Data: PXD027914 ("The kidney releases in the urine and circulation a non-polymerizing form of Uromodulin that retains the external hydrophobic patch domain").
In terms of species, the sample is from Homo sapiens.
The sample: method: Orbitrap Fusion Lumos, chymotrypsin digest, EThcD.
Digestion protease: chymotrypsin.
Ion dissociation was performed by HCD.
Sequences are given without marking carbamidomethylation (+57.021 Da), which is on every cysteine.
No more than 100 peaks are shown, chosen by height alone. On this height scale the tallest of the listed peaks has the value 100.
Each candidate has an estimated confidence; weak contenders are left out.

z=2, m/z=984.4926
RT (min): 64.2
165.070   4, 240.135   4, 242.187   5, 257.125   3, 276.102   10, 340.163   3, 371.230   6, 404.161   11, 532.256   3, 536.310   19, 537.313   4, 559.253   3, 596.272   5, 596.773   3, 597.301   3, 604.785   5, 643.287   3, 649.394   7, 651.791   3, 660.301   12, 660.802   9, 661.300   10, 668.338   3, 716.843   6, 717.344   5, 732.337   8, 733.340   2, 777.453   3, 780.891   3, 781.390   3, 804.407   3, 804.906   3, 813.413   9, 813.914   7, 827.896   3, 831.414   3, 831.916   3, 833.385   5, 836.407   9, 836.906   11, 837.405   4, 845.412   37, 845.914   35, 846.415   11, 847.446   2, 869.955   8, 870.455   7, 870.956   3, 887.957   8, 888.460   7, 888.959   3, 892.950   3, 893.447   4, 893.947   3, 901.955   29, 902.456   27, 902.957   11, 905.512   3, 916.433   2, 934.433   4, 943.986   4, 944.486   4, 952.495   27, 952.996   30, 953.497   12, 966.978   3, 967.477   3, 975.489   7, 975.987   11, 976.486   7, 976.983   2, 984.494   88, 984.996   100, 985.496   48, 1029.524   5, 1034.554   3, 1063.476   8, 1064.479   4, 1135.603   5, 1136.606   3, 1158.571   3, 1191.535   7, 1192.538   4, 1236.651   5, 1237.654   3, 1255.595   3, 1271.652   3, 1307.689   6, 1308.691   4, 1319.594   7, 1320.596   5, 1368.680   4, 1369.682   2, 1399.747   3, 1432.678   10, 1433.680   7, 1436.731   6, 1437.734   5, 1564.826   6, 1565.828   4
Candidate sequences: {"M(+15.99)QQKEATTEQQLKELF": 0.99}
Mods: oxidation on M1; Precursor mass error: +1.9 ppm; Bonds covered: 14 of 15; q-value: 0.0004; Measured neutral mass: 1966.971 Da
Fragment assignments:
y4+	536.31
y5+	649.39
y6+	777.45
y7+	905.51
y8+	1034.55
y9+	1135.60
y10+	1236.65
y11+	1307.69
y12+	1436.73
y13+	1564.83
b2+	276.10
b3+	404.16
b4+	532.26
b6+	732.34
b7+	833.39
b8+	934.43
b9+	1063.48
b10+	1191.54
b10++	596.27
b11+	1319.59
b11++	660.30
b12+	1432.68
b12++	716.84
b13++	780.89
b14++	845.41
b15++	901.96
b3-CH4SO+	340.16
b5-CH4SO+	597.30
b5-H2O+	643.29
b6-CH4SO+	668.34
b11-CH4SO+	1255.60
b11-NH3++	651.79
b12-CH4SO+	1368.68
b14-H2O++	836.41
b14-NH3++	836.91
b15-H2O++	892.95
b15-NH3++	893.45
precursor-CH4SO++	952.50
precursor-H2O++	975.49
precursor-NH3++	975.99
precursor++	984.49
internal LK	242.19
internal QQ	257.13
internal LKE	371.23
y4+ isotope	537.31
b10++ isotope	596.77
b11++ isotope	660.80
b11++ 2nd isotope	661.30
b12++ isotope	717.34
b6+ isotope	733.34
b13++ isotope	781.39
b14-NH3++ isotope	837.41
b14++ isotope	845.91
b14++ 2nd isotope	846.42
b15-NH3++ isotope	893.95
b15++ isotope	902.46
b15++ 2nd isotope	902.96
precursor-CH4SO++ isotope	953.00
precursor-CH4SO++ 2nd isotope	953.50
precursor-NH3++ isotope	976.49
precursor-NH3++ 2nd isotope	976.98
precursor++ isotope	985.00
precursor++ 2nd isotope	985.50
b9+ isotope	1064.48
y9+ isotope	1136.61
b10+ isotope	1192.54
y10+ isotope	1237.65
y11+ isotope	1308.69
b11+ isotope	1320.60
b12-CH4SO+ isotope	1369.68
b12+ isotope	1433.68
y12+ isotope	1437.73
y13+ isotope	1565.83